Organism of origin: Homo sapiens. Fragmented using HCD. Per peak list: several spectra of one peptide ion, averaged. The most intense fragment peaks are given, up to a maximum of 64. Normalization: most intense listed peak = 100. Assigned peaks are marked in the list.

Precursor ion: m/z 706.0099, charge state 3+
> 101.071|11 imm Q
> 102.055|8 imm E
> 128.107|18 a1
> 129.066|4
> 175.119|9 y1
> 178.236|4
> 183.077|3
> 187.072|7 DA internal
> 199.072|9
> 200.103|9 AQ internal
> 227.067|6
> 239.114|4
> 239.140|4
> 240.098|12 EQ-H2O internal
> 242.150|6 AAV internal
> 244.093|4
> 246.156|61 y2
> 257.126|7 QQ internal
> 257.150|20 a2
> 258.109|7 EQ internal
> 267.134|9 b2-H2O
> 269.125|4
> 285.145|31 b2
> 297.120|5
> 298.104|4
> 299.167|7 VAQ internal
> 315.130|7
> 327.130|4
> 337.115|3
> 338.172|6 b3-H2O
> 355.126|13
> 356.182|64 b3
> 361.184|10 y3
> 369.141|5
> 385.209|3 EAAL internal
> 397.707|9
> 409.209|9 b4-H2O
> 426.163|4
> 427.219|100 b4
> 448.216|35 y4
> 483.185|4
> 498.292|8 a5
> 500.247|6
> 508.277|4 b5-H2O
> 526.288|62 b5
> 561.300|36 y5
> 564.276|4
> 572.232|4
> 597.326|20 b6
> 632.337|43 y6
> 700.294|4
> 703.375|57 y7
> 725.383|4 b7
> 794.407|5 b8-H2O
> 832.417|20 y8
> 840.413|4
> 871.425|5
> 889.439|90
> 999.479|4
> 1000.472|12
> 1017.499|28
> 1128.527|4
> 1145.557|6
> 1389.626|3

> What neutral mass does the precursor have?
2115.008 Da, found by subtracting 1.00728 from the m/z and multiplying the difference by 3.

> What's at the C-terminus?
R, that is, arginine.

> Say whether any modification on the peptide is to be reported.
Yes, it carries acetylation on the N-terminus.

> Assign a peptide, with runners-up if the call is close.
  (+42.01)-LEAAVAQSEQQSEAALSDAR (99%)

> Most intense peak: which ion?
You are looking at b4 at m/z 427.219, which corresponds to the first 4 residues (LEAA), charge 1+.

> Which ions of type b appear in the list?
b2, b3, b4, b5, b6 and b7.